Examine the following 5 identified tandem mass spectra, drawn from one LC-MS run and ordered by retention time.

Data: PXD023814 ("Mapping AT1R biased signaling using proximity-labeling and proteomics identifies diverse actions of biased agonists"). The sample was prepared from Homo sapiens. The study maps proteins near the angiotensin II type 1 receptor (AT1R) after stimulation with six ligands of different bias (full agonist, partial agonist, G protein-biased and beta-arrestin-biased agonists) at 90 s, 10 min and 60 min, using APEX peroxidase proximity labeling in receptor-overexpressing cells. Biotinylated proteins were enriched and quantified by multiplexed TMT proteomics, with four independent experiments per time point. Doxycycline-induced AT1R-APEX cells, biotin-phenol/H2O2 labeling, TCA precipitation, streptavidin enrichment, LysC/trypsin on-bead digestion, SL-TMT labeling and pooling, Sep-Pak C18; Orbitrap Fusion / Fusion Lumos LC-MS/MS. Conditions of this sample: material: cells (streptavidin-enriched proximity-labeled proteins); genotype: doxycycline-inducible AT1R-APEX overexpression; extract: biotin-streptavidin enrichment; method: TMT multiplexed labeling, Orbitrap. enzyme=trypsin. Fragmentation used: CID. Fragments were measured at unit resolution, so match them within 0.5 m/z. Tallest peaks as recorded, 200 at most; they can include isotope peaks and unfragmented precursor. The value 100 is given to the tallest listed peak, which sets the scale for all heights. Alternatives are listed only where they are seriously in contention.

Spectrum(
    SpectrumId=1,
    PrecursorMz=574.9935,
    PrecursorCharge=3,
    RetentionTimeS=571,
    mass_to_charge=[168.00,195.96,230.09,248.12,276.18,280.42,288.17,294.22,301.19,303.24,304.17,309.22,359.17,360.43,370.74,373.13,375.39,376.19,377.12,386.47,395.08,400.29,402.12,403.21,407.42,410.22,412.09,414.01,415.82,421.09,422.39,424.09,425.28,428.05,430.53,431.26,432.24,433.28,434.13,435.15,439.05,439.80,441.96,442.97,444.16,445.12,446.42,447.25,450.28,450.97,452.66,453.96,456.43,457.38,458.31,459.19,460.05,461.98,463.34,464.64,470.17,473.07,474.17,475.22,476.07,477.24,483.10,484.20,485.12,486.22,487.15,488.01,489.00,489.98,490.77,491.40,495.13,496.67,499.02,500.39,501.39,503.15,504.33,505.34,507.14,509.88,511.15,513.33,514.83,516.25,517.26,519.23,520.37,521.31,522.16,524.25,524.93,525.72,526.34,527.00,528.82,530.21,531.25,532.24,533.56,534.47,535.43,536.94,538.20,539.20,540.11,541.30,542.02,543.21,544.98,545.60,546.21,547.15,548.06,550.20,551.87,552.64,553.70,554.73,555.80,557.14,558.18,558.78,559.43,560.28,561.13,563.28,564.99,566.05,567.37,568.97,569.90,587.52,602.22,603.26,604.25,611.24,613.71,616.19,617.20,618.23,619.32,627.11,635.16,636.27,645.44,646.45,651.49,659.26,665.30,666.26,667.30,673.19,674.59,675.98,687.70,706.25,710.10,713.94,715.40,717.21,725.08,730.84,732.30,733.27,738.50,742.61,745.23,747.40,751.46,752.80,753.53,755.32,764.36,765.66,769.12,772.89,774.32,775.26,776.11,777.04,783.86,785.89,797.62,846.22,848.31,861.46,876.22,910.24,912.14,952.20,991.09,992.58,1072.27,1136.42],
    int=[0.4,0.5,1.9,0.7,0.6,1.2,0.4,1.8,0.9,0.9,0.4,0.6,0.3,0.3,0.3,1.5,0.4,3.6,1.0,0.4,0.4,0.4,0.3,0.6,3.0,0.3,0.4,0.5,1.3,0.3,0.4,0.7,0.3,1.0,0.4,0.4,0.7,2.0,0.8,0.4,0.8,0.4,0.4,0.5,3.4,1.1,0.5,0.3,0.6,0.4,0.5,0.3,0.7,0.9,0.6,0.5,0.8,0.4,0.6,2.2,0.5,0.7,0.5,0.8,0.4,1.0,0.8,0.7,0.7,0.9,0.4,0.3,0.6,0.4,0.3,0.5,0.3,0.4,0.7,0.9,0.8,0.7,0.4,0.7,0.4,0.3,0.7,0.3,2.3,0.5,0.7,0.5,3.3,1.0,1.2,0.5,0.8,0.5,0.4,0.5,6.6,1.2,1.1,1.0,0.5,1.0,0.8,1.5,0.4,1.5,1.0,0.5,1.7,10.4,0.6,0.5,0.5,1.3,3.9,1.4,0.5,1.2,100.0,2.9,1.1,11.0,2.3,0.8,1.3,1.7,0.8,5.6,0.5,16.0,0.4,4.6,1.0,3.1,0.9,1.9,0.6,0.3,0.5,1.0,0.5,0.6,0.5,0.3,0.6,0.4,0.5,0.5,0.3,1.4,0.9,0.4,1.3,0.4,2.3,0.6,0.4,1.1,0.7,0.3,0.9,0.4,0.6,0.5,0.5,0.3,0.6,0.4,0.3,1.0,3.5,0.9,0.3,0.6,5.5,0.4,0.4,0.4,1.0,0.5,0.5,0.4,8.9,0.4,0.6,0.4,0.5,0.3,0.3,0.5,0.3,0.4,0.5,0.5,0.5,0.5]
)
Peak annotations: {"376.19": "y1 +K(tmt)", "433.28": "y2 +G", "587.52": "b1 +(tmt)-K(tmt)", "407.42": "b3++ +PE", "464.64": "b4++ +N", "528.82": "b5++ +E", "674.59": "b8++ +M(ox)SG", "377.12": "y1 13C", "434.13": "y2 13C"}
Best match: (tmt)-K(tmt)PENEM(ox)SGK(tmt) (90%)
PTMs: a TMT 6/10/11-plex tag on the N-terminus, a TMT 6/10/11-plex tag on K1, oxidation on M6 and a TMT 6/10/11-plex tag on K9 | Share of listed intensity explained: 8% | Cleavages seen: 6 of 8 | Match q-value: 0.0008 | Protein: LIM and calponin homology domains-containing protein 1 (LIMCH1, Q9UPQ0)

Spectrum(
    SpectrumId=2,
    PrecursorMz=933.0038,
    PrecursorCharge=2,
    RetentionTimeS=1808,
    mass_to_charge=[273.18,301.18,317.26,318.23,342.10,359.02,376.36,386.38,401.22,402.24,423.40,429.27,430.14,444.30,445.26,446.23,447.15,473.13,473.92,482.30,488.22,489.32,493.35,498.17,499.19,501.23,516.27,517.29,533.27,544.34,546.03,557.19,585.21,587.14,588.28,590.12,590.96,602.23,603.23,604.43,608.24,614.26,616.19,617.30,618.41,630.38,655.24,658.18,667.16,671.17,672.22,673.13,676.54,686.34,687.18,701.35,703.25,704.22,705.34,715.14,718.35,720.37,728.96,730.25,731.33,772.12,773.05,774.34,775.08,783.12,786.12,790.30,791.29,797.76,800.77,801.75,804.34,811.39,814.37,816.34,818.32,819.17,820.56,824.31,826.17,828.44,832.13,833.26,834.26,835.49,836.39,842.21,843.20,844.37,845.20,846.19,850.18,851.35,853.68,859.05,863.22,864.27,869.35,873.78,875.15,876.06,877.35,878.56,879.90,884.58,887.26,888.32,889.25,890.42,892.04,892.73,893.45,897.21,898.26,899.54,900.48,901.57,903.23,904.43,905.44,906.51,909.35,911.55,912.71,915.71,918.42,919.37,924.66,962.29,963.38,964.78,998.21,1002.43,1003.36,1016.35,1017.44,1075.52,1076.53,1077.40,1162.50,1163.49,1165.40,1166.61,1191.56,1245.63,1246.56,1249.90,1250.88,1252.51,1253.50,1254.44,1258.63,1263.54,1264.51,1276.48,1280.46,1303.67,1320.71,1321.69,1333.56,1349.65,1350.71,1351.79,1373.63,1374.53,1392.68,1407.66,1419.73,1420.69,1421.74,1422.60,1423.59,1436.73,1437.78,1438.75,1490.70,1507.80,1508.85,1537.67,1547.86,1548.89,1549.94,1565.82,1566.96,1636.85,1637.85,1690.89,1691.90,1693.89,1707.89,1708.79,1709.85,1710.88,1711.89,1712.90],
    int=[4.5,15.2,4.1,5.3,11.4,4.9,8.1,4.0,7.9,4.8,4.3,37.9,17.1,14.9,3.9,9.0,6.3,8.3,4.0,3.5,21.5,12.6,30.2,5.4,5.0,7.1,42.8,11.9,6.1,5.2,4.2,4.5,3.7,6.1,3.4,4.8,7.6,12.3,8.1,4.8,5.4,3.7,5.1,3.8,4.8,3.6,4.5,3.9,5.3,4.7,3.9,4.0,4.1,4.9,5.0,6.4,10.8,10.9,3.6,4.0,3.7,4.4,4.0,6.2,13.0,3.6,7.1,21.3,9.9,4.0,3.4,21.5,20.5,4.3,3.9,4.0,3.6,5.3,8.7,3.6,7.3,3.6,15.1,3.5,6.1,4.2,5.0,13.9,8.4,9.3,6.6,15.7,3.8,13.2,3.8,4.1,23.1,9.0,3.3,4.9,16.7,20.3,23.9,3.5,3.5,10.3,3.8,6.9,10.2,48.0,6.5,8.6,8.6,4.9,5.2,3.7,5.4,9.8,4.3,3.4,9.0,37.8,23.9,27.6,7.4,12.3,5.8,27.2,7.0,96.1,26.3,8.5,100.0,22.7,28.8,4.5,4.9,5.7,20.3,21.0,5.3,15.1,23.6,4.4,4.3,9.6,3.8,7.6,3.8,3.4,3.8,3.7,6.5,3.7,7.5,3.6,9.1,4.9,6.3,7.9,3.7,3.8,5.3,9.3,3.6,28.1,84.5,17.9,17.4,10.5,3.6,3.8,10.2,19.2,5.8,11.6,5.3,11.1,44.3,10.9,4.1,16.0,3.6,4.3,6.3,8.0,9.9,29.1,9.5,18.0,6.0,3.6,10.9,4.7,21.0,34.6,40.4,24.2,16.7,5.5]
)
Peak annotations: {"359.02": "y3 +PSR", "446.23": "y4 +S", "602.23": "y6 +GV", "703.25": "y7 +T", "790.30": "y8 +S", "903.23": "y9 +I", "1002.43": "y10 +V", "1252.51": "y12 +SY", "1349.65": "y13 +P", "1436.73": "y14 +S", "301.18": "b1 +(tmt)-A", "429.27": "b2 +Q", "516.27": "b3 +S", "863.22": "b6 +PSY", "962.29": "b7 +V", "1075.52": "b8 +I", "1162.50": "b9 +S", "1263.54": "b10 +T", "1320.71": "b11 +G", "1419.73": "b12 +V", "1690.89": "b15 +SPS", "342.10": "y3-NH3", "498.17": "b3-H2O", "1245.63": "b10-H2O", "1246.56": "b10-NH3", "1303.67": "b11-NH3", "273.18": "a1", "401.22": "a2", "488.22": "a3", "835.49": "a6", "517.29": "b3 13C"}
Best match: (tmt)-AQSPSYVISTGVSPSR (99%)
PTMs: a TMT 6/10/11-plex tag on the N-terminus | Share of listed intensity explained: 18% | Cleavages seen: 13 of 15 | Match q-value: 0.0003 | Protein: Plakophilin-4 (PKP4, Q99569)

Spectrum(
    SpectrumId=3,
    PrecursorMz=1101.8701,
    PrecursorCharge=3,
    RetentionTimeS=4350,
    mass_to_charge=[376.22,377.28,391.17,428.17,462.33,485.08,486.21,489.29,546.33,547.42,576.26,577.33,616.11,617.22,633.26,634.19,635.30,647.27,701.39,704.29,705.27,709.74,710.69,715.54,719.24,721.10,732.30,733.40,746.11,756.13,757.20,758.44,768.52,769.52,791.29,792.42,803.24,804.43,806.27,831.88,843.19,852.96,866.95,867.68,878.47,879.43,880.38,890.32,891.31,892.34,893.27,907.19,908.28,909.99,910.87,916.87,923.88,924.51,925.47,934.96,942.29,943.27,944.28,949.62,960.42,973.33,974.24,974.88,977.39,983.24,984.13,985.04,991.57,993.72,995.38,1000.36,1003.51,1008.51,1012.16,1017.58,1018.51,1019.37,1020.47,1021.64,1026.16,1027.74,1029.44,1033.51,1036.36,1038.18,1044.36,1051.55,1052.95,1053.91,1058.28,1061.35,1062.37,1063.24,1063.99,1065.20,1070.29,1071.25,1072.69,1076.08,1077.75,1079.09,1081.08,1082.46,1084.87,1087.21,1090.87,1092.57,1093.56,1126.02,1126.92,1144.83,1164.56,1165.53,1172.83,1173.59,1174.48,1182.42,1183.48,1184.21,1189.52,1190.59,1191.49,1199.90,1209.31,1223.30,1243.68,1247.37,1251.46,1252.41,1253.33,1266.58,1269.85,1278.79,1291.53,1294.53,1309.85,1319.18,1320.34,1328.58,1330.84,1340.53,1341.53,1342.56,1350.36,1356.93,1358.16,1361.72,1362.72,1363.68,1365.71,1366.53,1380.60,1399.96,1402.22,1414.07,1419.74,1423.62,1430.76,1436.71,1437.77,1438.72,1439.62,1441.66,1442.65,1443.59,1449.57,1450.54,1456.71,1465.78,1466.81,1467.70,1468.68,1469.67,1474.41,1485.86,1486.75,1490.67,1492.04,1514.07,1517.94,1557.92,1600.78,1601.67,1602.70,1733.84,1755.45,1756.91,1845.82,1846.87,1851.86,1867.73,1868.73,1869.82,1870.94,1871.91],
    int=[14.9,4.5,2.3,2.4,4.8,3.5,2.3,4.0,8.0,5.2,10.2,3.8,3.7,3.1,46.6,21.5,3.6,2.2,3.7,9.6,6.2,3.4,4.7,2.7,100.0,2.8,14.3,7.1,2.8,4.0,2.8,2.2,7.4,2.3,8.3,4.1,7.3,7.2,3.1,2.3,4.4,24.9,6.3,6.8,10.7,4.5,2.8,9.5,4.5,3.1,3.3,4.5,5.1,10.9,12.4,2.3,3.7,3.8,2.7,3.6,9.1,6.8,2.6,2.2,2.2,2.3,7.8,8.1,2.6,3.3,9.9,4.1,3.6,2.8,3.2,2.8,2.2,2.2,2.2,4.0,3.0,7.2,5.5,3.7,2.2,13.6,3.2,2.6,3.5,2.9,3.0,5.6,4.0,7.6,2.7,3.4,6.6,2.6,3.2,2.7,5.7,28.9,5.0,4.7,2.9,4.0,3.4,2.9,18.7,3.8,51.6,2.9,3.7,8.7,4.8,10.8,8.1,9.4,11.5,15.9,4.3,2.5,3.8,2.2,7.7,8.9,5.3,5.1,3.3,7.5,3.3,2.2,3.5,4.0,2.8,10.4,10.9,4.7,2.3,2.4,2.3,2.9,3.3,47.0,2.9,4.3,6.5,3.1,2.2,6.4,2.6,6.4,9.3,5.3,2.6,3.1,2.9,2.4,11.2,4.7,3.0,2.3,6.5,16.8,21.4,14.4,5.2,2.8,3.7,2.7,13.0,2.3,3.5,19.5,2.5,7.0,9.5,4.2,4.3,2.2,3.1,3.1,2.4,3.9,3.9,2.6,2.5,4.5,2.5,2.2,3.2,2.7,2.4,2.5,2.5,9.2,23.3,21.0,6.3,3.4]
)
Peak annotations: {"376.22": "y1 +K(tmt)", "489.29": "y2 +I", "546.33": "y3 +G", "633.26": "y4 +S", "704.29": "y5 +A", "791.29": "y6 +S", "878.47": "y7 +S", "991.57": "y8 +L", "1092.57": "y9 +T", "1436.71": "y12 +PSC(cam)", "719.24": "y12++", "909.99": "y16++", "1172.83": "y21++", "960.42": "b11", "1164.56": "b13 +GF", "1251.46": "b14 +S", "1600.78": "b17 +SFD", "1867.73": "b20 +PAV", "942.29": "b11-H2O", "377.28": "y1 13C", "634.19": "y4 13C", "792.42": "y6 13C", "879.43": "y7 13C", "943.27": "b11-H2O 13C"}
Best match: (ac)-ASASSGPSSSVGFSSFDPAVPSC(cam)TLSSASGIK(tmt) (99%)
PTMs: acetylation on the N-terminus, carbamidomethylation on C23 and a TMT 6/10/11-plex tag on K32 | Share of listed intensity explained: 24% | Cleavages seen: 15 of 31 | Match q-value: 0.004 | Protein: Isoform 2 of Phosphatidylinositol 4-phosphate 5-kinase type-1 alpha (PIP5K1A, Q99755-2)

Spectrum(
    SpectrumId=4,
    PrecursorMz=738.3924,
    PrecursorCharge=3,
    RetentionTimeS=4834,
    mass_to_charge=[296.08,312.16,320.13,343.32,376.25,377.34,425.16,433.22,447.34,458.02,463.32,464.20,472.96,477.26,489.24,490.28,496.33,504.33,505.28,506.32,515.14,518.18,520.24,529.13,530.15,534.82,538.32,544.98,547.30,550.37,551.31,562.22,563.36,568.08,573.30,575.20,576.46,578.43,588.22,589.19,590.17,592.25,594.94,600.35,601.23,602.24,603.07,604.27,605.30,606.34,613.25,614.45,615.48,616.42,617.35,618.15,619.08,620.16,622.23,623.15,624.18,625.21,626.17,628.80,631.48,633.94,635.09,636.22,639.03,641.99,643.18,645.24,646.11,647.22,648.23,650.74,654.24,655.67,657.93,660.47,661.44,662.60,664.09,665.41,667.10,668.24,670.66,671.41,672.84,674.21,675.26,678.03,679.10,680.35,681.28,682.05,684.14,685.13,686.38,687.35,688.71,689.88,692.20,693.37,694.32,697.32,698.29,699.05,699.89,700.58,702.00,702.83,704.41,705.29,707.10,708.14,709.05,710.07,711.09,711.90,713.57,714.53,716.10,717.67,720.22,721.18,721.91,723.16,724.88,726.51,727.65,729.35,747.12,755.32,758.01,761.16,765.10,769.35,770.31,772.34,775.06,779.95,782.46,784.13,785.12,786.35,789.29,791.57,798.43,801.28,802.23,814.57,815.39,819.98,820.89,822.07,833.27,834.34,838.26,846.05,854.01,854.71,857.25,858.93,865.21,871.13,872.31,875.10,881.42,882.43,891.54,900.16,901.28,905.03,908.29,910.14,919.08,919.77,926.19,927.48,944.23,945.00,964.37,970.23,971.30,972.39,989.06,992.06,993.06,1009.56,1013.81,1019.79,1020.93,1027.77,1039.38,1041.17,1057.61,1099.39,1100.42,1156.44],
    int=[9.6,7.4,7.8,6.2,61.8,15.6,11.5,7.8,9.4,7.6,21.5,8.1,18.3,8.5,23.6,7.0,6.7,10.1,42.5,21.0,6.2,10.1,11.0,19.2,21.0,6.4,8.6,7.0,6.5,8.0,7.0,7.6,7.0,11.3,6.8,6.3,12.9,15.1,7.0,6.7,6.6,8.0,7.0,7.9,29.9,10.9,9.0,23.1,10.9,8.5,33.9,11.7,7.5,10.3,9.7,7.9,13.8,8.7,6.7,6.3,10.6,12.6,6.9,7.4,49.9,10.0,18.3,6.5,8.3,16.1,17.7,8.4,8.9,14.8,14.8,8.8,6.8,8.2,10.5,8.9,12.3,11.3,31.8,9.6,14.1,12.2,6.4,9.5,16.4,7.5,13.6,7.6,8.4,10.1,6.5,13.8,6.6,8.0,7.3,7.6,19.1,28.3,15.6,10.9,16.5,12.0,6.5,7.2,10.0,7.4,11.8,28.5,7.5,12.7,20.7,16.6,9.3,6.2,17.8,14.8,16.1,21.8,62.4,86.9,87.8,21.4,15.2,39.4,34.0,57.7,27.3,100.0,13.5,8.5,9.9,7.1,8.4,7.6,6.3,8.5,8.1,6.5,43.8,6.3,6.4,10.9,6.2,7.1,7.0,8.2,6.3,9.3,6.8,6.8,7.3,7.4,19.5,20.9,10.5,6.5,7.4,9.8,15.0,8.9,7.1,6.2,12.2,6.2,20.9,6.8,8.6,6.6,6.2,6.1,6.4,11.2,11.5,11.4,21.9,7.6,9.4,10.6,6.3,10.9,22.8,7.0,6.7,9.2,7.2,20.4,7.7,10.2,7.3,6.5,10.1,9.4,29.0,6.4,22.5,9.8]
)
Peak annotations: {"312.16": "y2 +HR", "425.16": "y3 +L", "538.32": "y4 +L", "782.46": "y6 +DE", "881.42": "y7 +V", "1009.56": "y8 +Q", "505.28": "y8++", "679.10": "y11++ +SIF", "518.18": "b2 +(tmt)-C(cam)Q", "631.48": "b3 +L", "1057.61": "b7", "882.43": "y7 13C"}
Best match: (tmt)-C(cam)QLPESIFQVDELLHR (99%)
PTMs: a TMT 6/10/11-plex tag on the N-terminus and carbamidomethylation on C1 | Share of listed intensity explained: 9% | Cleavages seen: 10 of 15 | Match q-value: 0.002 | Protein: E3 ISG15--protein ligase HERC5 (HERC5, Q9UII4)

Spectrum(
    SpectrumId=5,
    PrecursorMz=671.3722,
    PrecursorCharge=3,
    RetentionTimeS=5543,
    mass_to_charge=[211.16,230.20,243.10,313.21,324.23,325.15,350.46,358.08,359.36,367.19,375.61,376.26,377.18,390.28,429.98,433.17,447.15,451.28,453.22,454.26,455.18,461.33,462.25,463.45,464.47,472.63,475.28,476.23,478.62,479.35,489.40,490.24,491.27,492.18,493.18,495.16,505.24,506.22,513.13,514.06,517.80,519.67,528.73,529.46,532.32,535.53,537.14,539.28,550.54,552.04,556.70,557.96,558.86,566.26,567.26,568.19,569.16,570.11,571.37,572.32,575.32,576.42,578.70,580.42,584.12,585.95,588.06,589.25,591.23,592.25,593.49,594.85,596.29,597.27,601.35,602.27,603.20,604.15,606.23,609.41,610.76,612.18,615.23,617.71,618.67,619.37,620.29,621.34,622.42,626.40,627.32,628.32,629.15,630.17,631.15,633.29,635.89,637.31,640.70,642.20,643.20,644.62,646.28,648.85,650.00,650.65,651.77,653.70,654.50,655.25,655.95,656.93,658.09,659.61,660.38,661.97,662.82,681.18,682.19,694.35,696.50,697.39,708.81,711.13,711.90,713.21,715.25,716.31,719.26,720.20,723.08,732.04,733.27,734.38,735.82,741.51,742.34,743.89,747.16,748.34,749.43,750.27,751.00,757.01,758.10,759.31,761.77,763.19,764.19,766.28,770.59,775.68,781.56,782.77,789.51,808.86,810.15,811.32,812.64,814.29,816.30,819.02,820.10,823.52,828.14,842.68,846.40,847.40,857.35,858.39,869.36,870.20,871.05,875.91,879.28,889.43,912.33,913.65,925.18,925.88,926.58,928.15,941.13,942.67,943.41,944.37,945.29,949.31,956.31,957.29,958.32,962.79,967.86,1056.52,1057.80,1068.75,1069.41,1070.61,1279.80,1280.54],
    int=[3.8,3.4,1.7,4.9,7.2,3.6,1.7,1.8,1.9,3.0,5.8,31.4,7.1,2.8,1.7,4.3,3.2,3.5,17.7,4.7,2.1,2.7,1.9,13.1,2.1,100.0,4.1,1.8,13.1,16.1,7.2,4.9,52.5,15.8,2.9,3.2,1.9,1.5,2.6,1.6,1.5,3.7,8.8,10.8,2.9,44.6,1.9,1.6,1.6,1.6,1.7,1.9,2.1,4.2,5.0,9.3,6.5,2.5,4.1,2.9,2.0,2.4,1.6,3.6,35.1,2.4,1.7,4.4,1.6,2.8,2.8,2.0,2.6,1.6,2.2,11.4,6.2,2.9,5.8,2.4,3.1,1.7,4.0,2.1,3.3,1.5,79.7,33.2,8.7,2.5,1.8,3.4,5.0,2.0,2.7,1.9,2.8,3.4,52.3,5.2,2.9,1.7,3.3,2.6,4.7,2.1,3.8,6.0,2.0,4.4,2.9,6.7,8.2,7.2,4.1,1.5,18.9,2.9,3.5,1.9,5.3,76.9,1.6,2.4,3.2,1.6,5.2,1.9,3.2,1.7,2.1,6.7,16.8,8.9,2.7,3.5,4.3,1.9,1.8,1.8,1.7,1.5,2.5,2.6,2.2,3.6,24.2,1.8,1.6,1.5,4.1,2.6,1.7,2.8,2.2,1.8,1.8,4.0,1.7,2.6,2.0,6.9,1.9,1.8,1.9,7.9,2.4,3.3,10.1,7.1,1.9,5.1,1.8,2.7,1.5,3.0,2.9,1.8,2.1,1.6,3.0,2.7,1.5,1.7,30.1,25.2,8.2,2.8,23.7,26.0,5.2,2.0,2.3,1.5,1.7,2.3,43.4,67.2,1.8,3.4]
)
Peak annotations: {"376.26": "y1 +K(tmt)", "491.27": "y2 +D", "620.29": "y3 +E", "733.27": "y4 +L", "846.40": "y5 +L", "943.41": "y6 +P", "472.63": "y6++", "528.73": "y7++ +L", "857.35": "b5", "956.31": "b6 +V", "478.62": "b6++", "1069.41": "b7 +L", "535.53": "b7++", "584.12": "b8++ +P", "640.70": "b9++ +L", "761.77": "b11++ +LE", "602.27": "y3-H2O", "377.18": "y1 13C", "492.18": "y2 13C", "621.34": "y3 13C", "734.38": "y4 13C", "858.39": "b5 13C"}
Best match: (tmt)-DYDSFVLPLLEDK(tmt) (99%)
PTMs: a TMT 6/10/11-plex tag on the N-terminus and a TMT 6/10/11-plex tag on K13 | Share of listed intensity explained: 45% | Cleavages seen: 8 of 12 | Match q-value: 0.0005 | Protein: Twinfilin-1 (TWF1, Q12792)